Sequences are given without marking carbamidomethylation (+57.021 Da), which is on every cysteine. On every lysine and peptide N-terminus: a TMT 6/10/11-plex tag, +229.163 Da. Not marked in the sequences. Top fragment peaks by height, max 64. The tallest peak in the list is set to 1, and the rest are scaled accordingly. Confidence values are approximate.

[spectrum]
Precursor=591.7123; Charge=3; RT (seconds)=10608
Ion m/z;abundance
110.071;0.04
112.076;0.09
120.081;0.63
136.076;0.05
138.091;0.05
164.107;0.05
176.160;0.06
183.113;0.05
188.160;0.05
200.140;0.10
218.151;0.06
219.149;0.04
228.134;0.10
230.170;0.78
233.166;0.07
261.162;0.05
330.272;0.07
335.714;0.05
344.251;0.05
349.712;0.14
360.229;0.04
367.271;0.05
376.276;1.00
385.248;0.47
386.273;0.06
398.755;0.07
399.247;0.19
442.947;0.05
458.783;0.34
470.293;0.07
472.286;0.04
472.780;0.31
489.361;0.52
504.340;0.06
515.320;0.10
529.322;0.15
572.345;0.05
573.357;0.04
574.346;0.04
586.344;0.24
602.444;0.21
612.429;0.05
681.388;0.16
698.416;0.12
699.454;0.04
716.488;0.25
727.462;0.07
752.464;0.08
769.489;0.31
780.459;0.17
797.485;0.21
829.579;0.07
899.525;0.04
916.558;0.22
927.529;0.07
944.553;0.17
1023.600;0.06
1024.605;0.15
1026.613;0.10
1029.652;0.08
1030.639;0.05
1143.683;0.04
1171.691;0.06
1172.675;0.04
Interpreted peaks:
mz,ion
376.28,y1
489.36,y2
602.44,y3
716.49,y4
829.58,y5
386.27,b1
698.42,b5
349.71,b5^2
797.49,b6
399.25,b6^2
944.55,b7
472.78,b7^2
529.32,b8^2
1171.69,b9
586.34,b9^2
470.29,b2-NH3
681.39,b5-NH3
780.46,b6-NH3
927.53,b7-NH3
769.49,a6
916.56,a7
1143.68,a9
200.14,int(LN-CO)
228.13,int(LN)
233.17,int(FL-CO)
261.16,int(FL)
360.23,int(VFL)
120.08,immonium F
230.17,tag ion
Likeliest peptide: RTPGGVFLNLLK
Certainty: 99%
Modified residues: only the fixed ones; Chemical formula: C77[13C]8H143N19[15N]2O19; Matched intensity: 70%; Backbone bonds with an ion: 8 of 11; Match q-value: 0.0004

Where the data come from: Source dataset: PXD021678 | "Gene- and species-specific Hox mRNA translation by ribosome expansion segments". The sample derives from Mus musculus. Sample conditions: strain: C3H/10T1/2; material: cell lysate; extract: 4xS1m aptamer RNA pulldown, RNase A eluate. Proteins were digested with trypsin. Instrument: LTQ Orbitrap Elite, HCD.